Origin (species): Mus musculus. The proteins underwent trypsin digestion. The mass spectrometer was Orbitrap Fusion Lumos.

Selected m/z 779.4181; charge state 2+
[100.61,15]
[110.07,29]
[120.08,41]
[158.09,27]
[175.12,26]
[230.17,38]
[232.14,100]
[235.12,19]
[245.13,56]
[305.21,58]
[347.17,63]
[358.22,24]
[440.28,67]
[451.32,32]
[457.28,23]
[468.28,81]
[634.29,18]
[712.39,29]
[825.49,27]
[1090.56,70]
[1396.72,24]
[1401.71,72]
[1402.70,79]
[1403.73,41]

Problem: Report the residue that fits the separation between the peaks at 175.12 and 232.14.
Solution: A residue mass of 57.02, that of glycine (G), matches the observed gap of 57.02.

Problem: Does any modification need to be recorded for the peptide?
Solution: Yes, modified as follows: a TMTpro tag on the N-terminus.

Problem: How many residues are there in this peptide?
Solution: 11 residues in total.

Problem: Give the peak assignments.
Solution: {"Imm-F": 120.08, "y1-17": 158.09, "y1": 175.12, "y2": 232.14, "int(PF)": 245.13, "cleaved tag": 305.21, "y3": 347.17, "int(PFI)": 358.22, "a1": 440.28, "int(PFIV)": 457.28, "b1": 468.28, "y6": 634.29, "b3": 712.39, "b4": 825.49, "y10": 1090.56}

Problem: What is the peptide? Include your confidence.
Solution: (tmtpro)-YPFIVTADDGR (0.99)

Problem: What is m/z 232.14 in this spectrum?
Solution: The annotation at m/z 232.14 is y2, which stands for the last 2 residues (GR), charge 1+.

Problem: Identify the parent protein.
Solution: 5'-nucleotidase (Nt5e, Q61503), residues 265 to 275; it is shared, with other genes numbering 1.